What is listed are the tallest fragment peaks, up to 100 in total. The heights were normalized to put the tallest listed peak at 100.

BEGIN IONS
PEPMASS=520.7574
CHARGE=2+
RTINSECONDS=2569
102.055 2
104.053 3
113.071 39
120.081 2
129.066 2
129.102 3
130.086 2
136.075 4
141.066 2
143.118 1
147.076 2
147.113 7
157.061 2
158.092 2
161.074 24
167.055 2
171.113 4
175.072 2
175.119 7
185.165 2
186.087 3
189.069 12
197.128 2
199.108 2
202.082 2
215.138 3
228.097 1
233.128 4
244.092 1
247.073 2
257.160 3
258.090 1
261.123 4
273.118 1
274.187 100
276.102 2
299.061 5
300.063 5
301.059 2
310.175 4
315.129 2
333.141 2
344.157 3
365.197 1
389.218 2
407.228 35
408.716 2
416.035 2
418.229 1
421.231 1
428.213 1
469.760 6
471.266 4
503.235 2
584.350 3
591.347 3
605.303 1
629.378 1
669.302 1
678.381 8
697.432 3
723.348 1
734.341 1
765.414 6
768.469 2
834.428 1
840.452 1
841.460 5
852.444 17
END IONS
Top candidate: GMSSSALPYK
Match probability: 0.99
PTMs: none
Precursor mass error: -0.6 ppm
Backbone bonds with an ion: 7 of 9
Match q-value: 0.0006
Fragment assignments: imm. M 104.05 | y1-H2O 129.10 | y1-NH3 130.09 | imm. Y 136.08 | y1 147.11 | a2 161.07 | b2 189.07 | b3-H2O 258.09 | b3 276.10 | y2 310.18 | internal-SSSA 333.14 | y3-H2O 389.22 | y3 407.23 | y5 591.35 | y6 678.38 | y7 765.41 | y8-H2O 834.43 | y8 852.44

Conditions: This sample is of Marchantia polymorpha origin. Experimental condition: run type: fraction series; material: thallus with rhizoids; pooled conditions: Tak-1, Tak-2, Mpfer-1, Mpmri-1; extract: strong cation exchange fractionation; fraction: SCX fraction 5. Proteolysis was carried out with trypsin. Fragmentation was carried out by HCD, with Q Exactive Plus as the instrument.